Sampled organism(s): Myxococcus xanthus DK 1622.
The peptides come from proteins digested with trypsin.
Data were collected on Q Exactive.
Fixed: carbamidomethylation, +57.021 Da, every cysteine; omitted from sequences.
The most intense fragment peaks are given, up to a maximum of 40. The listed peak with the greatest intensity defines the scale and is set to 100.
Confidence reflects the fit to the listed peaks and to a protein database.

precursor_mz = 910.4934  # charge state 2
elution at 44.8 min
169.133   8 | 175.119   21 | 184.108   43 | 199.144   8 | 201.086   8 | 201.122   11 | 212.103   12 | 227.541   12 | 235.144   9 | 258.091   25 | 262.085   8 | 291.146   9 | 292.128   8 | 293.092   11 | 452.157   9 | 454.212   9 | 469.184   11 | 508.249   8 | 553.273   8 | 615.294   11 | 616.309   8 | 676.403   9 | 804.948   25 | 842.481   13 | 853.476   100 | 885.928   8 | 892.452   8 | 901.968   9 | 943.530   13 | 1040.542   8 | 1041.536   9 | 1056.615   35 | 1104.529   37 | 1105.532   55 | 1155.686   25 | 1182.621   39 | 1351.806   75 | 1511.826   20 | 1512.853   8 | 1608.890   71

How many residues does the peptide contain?
Length: 17 residues.

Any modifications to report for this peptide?
No modification to report.

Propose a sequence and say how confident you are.
NPPCPVVLTGSQRPLGK
ID confidence: 99%

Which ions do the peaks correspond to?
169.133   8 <unknown> | 175.119   21 <unknown> | 184.108   43 <a2> | 199.144   8 <int VV> | 201.086   8 <unknown> | 201.122   11 <unknown> | 212.103   12 <b2> | 227.541   12 <unknown> | 235.144   9 <unknown> | 258.091   25 <int PC> | 262.085   8 <unknown> | 291.146   9 <b3-H2O> | 292.128   8 <b3-NH3> | 293.092   11 <unknown> | 452.157   9 <b4-NH3> | 454.212   9 <int PCPV> | 469.184   11 <b4> | 508.249   8 <unknown> | 553.273   8 <unknown> | 615.294   11 <unknown> | 616.309   8 <unknown> | 676.403   9 <y13²⁺> | 804.948   25 <y15²⁺> | 842.481   13 <y8> | 853.476   100 <y16²⁺> | 885.928   8 <unknown> | 892.452   8 <unknown> | 901.968   9 <unknown> | 943.530   13 <y9> | 1040.542   8 <unknown> | 1041.536   9 <unknown> | 1056.615   35 <y10> | 1104.529   37 <unknown> | 1105.532   55 <b11-NH3> | 1155.686   25 <y11> | 1182.621   39 <unknown> | 1351.806   75 <y13> | 1511.826   20 <y14> | 1512.853   8 <unknown> | 1608.890   71 <y15>